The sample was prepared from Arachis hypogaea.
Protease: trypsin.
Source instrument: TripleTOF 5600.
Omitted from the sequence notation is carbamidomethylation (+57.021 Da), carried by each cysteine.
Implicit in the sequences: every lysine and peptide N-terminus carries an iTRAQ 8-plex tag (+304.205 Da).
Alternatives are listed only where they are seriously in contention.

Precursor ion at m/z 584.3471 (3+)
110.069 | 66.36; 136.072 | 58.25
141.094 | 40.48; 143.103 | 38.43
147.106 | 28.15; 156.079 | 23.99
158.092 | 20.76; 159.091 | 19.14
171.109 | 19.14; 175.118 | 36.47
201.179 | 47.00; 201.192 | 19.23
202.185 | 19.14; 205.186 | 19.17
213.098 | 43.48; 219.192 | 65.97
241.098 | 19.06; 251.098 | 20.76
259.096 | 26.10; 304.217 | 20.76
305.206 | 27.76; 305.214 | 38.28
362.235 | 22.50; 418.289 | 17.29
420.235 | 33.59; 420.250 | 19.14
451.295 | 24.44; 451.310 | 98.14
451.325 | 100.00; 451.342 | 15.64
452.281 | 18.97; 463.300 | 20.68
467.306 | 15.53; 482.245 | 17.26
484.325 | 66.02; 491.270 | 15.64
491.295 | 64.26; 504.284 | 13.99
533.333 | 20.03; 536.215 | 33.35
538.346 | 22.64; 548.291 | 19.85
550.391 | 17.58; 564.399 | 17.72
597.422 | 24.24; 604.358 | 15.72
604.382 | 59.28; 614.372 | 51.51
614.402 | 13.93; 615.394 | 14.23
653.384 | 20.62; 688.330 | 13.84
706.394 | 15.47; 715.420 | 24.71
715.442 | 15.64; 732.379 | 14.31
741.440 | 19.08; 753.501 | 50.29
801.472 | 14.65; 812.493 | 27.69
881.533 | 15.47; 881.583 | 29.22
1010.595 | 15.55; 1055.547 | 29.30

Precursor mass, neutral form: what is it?
From (m/z − 1.00728) × 3 we get 1750.019 Da.

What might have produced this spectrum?
1) WIHEQGVIPIVR, 0.99

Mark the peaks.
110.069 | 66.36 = immonium H; 136.072 | 58.25 = n/a
141.094 | 40.48 = n/a; 143.103 | 38.43 = n/a
147.106 | 28.15 = n/a; 156.079 | 23.99 = n/a
158.092 | 20.76 = y1-NH3; 159.091 | 19.14 = immonium W
171.109 | 19.14 = n/a; 175.118 | 36.47 = y1
201.179 | 47.00 = n/a; 201.192 | 19.23 = n/a
202.185 | 19.14 = n/a; 205.186 | 19.17 = n/a
213.098 | 43.48 = n/a; 219.192 | 65.97 = n/a
241.098 | 19.06 = n/a; 251.098 | 20.76 = n/a
259.096 | 26.10 = n/a; 304.217 | 20.76 = n/a
305.206 | 27.76 = n/a; 305.214 | 38.28 = whole tag
362.235 | 22.50 = n/a; 418.289 | 17.29 = n/a
420.235 | 33.59 = n/a; 420.250 | 19.14 = n/a
451.295 | 24.44 = n/a; 451.310 | 98.14 = n/a
451.325 | 100.00 = n/a; 451.342 | 15.64 = n/a
452.281 | 18.97 = n/a; 463.300 | 20.68 = a1
467.306 | 15.53 = y4-NH3; 482.245 | 17.26 = n/a
484.325 | 66.02 = y4; 491.270 | 15.64 = n/a
491.295 | 64.26 = b1; 504.284 | 13.99 = n/a
533.333 | 20.03 = n/a; 536.215 | 33.35 = n/a
538.346 | 22.64 = n/a; 548.291 | 19.85 = n/a
550.391 | 17.58 = n/a; 564.399 | 17.72 = n/a
597.422 | 24.24 = n/a; 604.358 | 15.72 = n/a
604.382 | 59.28 = b2; 614.372 | 51.51 = n/a
614.402 | 13.93 = n/a; 615.394 | 14.23 = n/a
653.384 | 20.62 = n/a; 688.330 | 13.84 = n/a
706.394 | 15.47 = n/a; 715.420 | 24.71 = n/a
715.442 | 15.64 = n/a; 732.379 | 14.31 = n/a
741.440 | 19.08 = b3; 753.501 | 50.29 = y7
801.472 | 14.65 = n/a; 812.493 | 27.69 = n/a
881.533 | 15.47 = n/a; 881.583 | 29.22 = n/a
1010.595 | 15.55 = y9; 1055.547 | 29.30 = b6

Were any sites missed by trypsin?
No site was missed.

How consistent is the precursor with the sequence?
Expected m/z 584.3472; deviation -0.1 ppm.

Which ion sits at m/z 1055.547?
Peak m/z 1055.547 -> b6: the first 6 residues (WIHEQG), charge 1+.